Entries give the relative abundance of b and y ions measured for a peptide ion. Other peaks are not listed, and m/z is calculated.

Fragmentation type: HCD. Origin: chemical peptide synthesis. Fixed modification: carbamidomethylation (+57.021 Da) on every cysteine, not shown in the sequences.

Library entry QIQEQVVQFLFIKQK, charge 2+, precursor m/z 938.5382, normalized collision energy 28
147.113: 279 "y1";
242.150: 458 "b2";
275.171: 467 "y2";
370.208: 338 "b3";
403.266: 990 "y3";
499.251: 333 "b4";
516.350: 415 "y4";
627.310: 251 "b5";
663.419: 542 "y5";
689.416: 165 "y11^2";
726.378: 347 "b6";
776.503: 250 "y6";
801.456: 92 "b13^2";
817.967: 645 "y13^2";
825.446: 249 "b7";
874.509: 221 "y14^2";
923.571: 521 "y7";
1051.630: 577 "y8";
1100.573: 98 "b9";
1150.698: 1000 "y9";
1249.767: 403 "y10";
1377.825: 309 "y11";
1506.868: 380 "y12";
1634.927: 339 "y13"

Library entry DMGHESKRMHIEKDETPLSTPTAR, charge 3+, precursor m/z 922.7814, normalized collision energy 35
175.119: 250 "y1";
246.156: 19 "y2";
247.075: 36 "b2";
421.740: 54 "y8^2";
441.155: 190 "b4";
444.257: 166 "y4";
545.304: 61 "y5";
570.198: 142 "b5";
605.266: 167 "b10^2";
632.336: 191 "y6";
657.230: 33 "b6";
658.346: 27 "y12^2";
661.808: 131 "b11^2";
726.330: 167 "b12^2";
745.420: 114 "y7";
790.377: 171 "b13^2";
842.473: 1000 "y8";
847.891: 119 "b14^2";
912.412: 52 "b15^2";
941.426: 69 "b8";
943.521: 214 "y9";
962.936: 63 "b16^2";
991.510: 27 "y17^2";
1055.557: 41 "y18^2";
1072.563: 196 "y10";
1099.073: 86 "y19^2";
1163.595: 87 "y20^2";
1187.590: 149 "y11";
1209.525: 53 "b10";
1315.685: 65 "y12";
1444.728: 25 "y13"

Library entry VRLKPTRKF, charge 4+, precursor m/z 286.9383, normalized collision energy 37
166.086: 120 "y1";
216.799: 30 "y5^3";
256.177: 716 "b2";
276.169: 167 "y4^2";
294.181: 193 "y2";
324.695: 84 "y5^2";
369.261: 59 "b3";
450.282: 149 "y3";
497.356: 68 "b4";
551.330: 1000 "y4";
648.383: 189 "y5"

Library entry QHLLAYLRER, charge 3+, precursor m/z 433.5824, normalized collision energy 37
175.119: 638 "y1";
230.635: 13 "y3^2";
266.125: 44 "b2";
287.177: 56 "y4^2";
304.162: 131 "y2";
368.709: 128 "y5^2";
379.209: 35 "b3";
404.227: 476 "y6^2";
460.263: 44 "y3";
460.769: 933 "y7^2";
517.311: 1000 "y8^2";
573.347: 70 "y4";
585.841: 52 "y9^2";
736.410: 76 "y5";
807.447: 153 "y6";
920.531: 58 "y7";
1033.615: 10 "y8"

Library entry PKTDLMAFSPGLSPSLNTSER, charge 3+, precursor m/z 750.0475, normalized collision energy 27
175.119: 241 "y1";
226.155: 137 "b2";
442.230: 64 "b4";
452.230: 589 "y8^2";
452.733: 495 "b8^2";
492.241: 81 "y4";
495.746: 165 "y9^2";
496.250: 244 "b9^2";
573.287: 61 "b11^2";
606.284: 189 "y5";
629.325: 378 "y12^2";
629.829: 655 "b12^2";
672.841: 107 "y13^2";
673.345: 230 "b13^2";
686.354: 182 "b6";
719.368: 243 "y6";
746.376: 240 "y14^2";
757.391: 159 "b7";
806.400: 135 "y7";
903.453: 896 "y8";
904.460: 1000 "b8";
929.474: 158 "b18^2";
990.485: 351 "y9";
991.492: 549 "b9";
1258.650: 163 "b12"

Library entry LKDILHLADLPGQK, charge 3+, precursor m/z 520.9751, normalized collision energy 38
147.113: 1000 "y1";
242.186: 153 "b2";
275.171: 139 "y2";
332.193: 127 "y3";
357.213: 123 "b3";
429.246: 1000 "y4";
489.772: 260 "y9^2";
510.298: 106 "b9^2";
542.330: 285 "y5";
546.314: 111 "y10^2";
583.381: 104 "b5";
657.357: 224 "y6";
660.370: 185 "y12^2";
720.440: 204 "b6";
724.417: 188 "y13^2";
728.394: 554 "y7";
841.478: 364 "y8";
978.537: 227 "y9";
1019.588: 157 "b9"